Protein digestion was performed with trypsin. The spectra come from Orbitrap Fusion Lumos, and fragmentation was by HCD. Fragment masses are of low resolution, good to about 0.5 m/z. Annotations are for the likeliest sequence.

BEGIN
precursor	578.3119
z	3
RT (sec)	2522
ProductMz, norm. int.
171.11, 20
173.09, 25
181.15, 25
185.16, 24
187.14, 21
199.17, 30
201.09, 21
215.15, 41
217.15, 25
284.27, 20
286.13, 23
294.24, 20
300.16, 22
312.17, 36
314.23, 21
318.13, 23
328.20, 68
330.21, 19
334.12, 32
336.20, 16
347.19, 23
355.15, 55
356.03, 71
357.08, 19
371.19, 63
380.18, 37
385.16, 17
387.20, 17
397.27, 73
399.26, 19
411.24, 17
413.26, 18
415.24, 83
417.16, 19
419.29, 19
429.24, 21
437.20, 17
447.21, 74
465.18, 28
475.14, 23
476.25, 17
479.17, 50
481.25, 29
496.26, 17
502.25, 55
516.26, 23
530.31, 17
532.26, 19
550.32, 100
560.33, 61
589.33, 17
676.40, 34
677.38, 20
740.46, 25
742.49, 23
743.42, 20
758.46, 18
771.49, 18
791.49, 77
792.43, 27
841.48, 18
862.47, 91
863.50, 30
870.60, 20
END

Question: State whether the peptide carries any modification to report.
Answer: Modifications to report: none.

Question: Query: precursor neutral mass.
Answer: 1731.914 Da, obtained as 3 × (m/z − 1.00728).

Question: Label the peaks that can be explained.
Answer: 347.19 (y3), 589.33 (y5), 676.40 (y6), 791.49 (y7), 862.47 (y8), 328.20 (b3), 429.24 (b4), 758.46 (b7), 217.15 (y2-NH3), 411.24 (b4-H2O), 740.46 (b7-H2O), 185.16 (a2), 300.16 (a3), 792.43 (y7 isotope), 863.50 (y8 isotope)

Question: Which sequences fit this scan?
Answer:
- VLDTISEIADSLEISK (99%)

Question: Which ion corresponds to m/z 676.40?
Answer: The ion y6 accounts for m/z 676.40: the last 6 residues (SLEISK), charge 1+.

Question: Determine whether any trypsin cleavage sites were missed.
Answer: None were missed.

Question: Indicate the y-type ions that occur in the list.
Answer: y3, y5, y6, y7 and y8.

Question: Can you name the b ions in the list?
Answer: b3, b4 and b7.